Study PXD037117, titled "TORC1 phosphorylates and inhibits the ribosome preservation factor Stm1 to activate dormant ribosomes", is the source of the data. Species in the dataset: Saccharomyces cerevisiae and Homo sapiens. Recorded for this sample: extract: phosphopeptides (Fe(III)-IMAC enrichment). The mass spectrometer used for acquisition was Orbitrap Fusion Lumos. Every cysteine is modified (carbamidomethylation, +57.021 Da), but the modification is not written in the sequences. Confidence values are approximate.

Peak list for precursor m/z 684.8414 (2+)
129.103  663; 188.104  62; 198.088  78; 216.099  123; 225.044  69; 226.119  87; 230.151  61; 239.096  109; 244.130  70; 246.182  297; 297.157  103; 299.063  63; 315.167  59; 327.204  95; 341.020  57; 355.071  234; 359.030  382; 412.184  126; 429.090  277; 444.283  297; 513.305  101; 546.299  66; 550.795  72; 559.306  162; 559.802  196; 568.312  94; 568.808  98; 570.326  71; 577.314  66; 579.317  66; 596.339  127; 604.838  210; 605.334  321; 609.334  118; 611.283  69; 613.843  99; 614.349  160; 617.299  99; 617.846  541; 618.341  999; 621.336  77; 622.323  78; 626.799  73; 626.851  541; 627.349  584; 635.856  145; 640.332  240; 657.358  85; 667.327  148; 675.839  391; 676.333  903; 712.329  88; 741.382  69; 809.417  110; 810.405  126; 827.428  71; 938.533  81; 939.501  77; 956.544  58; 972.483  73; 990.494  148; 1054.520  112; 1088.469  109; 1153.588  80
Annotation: 188.104 a2 | 198.088 b2-H2O | 216.099 b2 | 246.182 y2 | 297.157 b3-H2O | 315.167 b3 | 327.204 PTK internal | 412.184 b4-H2O | 444.283 y4 | 513.305 y5-H3PO4 | 611.283 y5 | 614.349 y6-H3PO4 | 617.299 b11-H2O^2 | 635.856 precursor-H3PO4^2 | 640.332 b6-NH3 | 657.358 b6 | 675.839 precursor-H2O^2 | 676.333 precursor-NH3^2 | 712.329 y6 | 741.382 b7-NH3 | 827.428 b8-H3PO4 | 939.501 y8 | 956.544 y9-H3PO4 | 1054.520 y9 | 1153.588 y10
Candidate peptides:
* QSVDKVTS[Phospho]PTKV (prob. 0.98)
Modifications: phosphorylation on S8; Monoisotopic mass: 1367.6698 Da; Mass error: -1.1 ppm; Bond coverage: 7 of 11